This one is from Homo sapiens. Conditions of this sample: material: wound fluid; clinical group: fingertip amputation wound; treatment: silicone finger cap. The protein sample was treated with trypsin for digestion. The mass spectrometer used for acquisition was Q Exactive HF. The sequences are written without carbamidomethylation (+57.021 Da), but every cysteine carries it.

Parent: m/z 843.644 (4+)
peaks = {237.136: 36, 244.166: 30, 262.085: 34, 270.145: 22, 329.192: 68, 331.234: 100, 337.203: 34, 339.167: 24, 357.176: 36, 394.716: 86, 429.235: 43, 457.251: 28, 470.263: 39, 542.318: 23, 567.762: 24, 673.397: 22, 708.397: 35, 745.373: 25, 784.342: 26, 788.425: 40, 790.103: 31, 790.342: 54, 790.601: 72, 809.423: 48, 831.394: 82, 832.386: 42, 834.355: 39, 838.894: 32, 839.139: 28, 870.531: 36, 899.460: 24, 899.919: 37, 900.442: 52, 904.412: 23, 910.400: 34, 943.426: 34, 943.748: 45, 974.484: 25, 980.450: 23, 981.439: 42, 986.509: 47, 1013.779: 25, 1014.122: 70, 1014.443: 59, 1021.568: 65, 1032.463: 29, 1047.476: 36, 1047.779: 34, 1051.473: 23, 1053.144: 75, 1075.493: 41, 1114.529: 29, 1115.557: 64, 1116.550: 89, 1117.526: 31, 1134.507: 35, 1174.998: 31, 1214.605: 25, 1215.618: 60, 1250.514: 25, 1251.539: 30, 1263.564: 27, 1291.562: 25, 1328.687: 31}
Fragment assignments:
m/z 331.23: y3 +LAK
m/z 673.40: y6 +RAD
m/z 337.20: y6(2+)
m/z 788.43: y7 +D
m/z 394.72: y7(2+)
m/z 974.48: y9 +AD
m/z 1134.51: y10 +C
m/z 567.76: y10(2+)
m/z 1263.56: y11 +E
m/z 745.37: y13(2+) +LL
m/z 831.39: y15(2+) +GD
m/z 899.92: y16(2+) +H
m/z 1175.00: y20(2+)
m/z 1251.54: y21(2+) +H[Oxidation]
m/z 910.40: y23(3+) +KV
m/z 429.24: b4
m/z 542.32: b5 +L
m/z 870.53: b8 +TKV
m/z 1014.44: b26(3+)
m/z 839.14: parent-H2O(4+)
First choice: LVTDLTKVH[Oxidation]TECCHGDLLECADDRADLAK
Confidence: probable
Could also be: none
Mods: oxidation on H9
Molecular formula: C138H227N41O51S3
Calculated monoisotopic mass: 3370.5592 Da
Protein's organism: Homo sapiens
Measured neutral mass: 3370.547 Da